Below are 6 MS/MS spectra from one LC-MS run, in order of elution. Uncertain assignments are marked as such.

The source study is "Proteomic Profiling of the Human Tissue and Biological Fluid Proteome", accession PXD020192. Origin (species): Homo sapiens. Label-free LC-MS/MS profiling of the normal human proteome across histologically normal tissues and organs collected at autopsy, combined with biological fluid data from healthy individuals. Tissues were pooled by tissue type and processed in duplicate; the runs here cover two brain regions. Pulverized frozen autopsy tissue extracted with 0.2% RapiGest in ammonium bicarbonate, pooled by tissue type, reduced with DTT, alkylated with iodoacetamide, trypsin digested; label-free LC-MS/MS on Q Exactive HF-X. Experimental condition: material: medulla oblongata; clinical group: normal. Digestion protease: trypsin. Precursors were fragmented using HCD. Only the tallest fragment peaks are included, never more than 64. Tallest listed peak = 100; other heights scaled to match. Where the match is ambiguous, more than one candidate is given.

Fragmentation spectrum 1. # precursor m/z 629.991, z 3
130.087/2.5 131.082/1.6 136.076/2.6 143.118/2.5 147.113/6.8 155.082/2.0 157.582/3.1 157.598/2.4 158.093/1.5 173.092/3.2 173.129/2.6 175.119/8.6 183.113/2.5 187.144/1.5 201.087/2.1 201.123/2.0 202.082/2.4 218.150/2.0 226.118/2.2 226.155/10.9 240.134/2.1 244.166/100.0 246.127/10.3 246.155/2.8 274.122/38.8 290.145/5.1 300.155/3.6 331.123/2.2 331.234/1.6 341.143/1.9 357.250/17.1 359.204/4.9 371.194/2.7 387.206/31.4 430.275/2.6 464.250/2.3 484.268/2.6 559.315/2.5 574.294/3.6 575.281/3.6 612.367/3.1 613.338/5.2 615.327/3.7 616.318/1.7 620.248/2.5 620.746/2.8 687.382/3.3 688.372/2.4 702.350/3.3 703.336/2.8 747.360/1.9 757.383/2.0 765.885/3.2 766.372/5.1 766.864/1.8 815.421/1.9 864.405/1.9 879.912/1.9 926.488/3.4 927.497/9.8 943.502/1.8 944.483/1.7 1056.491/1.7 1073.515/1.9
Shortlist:
* LSRSNEKEQLQGLN[Deamidated]DR (doubtful, 30%)
* LSRSNEKEQLQ[Deamidated]GLNDR (doubtful, 25%)
* LSRSN[Deamidated]EKEQLQGLNDR (doubtful, 15%)
* LSRSNEKEQ[Deamidated]LQGLNDR (doubtful, 10%)
Marked peaks for the first candidate: {"y1-NH3": 158.093, "a2": 173.129, "y1": 175.119, "b2-H2O": 183.113, "b2": 201.123, "y2": 290.145, "y5": 575.281, "y6": 703.336, "y13++": 766.372, "b8": 944.483, "y9-NH3": 1056.491, "y9": 1073.515}

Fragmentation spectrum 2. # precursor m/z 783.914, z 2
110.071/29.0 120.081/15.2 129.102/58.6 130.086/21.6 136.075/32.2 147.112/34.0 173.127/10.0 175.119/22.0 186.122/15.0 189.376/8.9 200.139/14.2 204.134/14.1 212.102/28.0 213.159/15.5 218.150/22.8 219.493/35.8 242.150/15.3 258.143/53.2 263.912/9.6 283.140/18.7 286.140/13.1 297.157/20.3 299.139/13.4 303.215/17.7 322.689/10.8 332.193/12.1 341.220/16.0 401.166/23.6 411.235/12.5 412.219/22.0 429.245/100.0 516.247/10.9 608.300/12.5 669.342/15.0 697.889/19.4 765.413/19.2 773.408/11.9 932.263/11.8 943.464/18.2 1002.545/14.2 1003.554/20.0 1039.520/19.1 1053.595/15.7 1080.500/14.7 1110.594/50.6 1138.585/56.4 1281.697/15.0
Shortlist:
* [Carbamidomethyl]-DLDINRPGTVPNAK (fairly confident, 85%)
Marked peaks: {"y1-H2O": 129.102, "y1-NH3": 130.086, "y1": 147.112, "y2-H2O": 200.139, "int(PN)": 212.102, "y2": 218.150, "a2": 258.143, "int(PNA)": 283.140, "b2": 286.140, "y3": 332.193, "b3": 401.166, "y4-H2O": 411.235, "y4-NH3": 412.219, "y4": 429.245, "y13++": 697.889, "y8-H2O": 765.413, "b9": 1039.520, "y10": 1053.595, "a10": 1110.594, "b10": 1138.585, "y12": 1281.697}

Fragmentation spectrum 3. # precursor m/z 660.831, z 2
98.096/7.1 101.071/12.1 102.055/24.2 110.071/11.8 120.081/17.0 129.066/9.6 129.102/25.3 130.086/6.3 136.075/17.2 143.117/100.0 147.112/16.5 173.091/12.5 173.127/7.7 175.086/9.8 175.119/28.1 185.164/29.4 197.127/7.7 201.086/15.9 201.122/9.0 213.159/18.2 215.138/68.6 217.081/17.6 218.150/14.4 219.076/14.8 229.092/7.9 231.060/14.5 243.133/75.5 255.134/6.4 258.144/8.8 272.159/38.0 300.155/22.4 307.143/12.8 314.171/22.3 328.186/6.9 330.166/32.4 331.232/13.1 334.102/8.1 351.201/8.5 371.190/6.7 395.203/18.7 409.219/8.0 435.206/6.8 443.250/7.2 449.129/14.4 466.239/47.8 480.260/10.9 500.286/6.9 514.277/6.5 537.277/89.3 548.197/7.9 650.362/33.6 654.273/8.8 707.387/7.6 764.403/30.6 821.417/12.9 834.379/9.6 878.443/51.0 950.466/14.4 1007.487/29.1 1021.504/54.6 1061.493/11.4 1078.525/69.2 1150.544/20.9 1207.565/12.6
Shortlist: unknown

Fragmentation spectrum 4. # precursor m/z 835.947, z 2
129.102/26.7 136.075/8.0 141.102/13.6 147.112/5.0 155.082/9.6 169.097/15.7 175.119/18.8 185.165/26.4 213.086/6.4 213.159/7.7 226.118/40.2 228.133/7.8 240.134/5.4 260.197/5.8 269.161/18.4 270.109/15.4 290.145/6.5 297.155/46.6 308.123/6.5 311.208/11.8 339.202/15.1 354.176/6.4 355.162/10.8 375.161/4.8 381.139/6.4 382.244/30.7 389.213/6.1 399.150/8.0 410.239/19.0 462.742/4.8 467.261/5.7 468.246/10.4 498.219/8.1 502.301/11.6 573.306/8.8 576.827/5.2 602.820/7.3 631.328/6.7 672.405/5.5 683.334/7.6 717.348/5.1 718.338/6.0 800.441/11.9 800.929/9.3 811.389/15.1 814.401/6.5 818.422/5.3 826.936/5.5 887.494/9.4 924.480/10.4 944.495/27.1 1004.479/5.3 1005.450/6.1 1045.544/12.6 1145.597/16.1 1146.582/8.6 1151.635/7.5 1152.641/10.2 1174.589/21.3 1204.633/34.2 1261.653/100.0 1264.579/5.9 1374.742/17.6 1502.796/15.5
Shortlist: unidentified

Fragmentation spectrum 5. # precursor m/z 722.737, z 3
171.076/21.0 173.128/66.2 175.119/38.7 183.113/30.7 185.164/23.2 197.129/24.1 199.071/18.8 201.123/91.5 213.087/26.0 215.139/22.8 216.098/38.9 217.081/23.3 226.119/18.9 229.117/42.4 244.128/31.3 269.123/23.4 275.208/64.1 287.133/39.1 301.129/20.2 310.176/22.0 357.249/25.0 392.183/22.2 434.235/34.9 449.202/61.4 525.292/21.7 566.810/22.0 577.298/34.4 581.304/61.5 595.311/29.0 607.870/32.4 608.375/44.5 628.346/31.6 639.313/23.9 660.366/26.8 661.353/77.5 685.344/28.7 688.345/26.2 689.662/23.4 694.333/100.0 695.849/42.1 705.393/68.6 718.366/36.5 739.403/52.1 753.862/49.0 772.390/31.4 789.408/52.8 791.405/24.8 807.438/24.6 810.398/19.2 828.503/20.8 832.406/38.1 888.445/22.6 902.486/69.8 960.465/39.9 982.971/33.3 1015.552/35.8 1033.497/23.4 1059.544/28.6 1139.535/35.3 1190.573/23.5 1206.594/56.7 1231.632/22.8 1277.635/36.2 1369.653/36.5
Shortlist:
* HKVLQSQLDTLLQGQESIK with an M+1 precursor (leaning, 75%)
Marked peaks: {"b9++": 525.292, "b10-H2O++": 566.810, "y6": 661.353, "y7-NH3": 772.390, "y7": 789.408, "y8": 902.486, "y11": 1231.632}

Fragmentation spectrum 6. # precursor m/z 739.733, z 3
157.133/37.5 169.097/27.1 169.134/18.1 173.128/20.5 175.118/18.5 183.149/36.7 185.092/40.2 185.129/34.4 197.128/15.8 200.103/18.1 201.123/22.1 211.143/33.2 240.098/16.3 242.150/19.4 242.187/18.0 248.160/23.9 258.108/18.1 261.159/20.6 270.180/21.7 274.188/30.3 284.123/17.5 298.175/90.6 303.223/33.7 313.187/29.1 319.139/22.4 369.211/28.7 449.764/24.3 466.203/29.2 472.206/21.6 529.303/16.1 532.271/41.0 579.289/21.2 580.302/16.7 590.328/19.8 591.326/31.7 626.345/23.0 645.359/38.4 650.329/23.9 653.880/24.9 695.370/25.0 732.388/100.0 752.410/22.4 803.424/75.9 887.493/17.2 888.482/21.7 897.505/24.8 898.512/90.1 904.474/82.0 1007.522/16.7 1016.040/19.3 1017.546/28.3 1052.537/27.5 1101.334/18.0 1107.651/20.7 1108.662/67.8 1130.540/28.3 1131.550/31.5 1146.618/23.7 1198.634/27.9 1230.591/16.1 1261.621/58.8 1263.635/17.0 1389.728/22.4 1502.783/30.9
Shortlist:
* IAQEATVLKDELTASLEEVR with an M+2 precursor (confident, 99%)
Marked peaks: {"a2": 157.133, "y1": 175.118, "b2": 185.129, "y2": 274.188, "b3": 313.187, "y4": 532.271, "y5": 645.359, "y12++": 695.370, "y6": 732.388, "y7": 803.424, "y16++": 887.493, "y8": 904.474, "y18-NH3++": 1007.522, "y18++": 1016.040, "y9": 1017.546, "y10": 1146.618, "b11": 1198.634, "y11": 1261.621, "y12": 1389.728, "y13": 1502.783}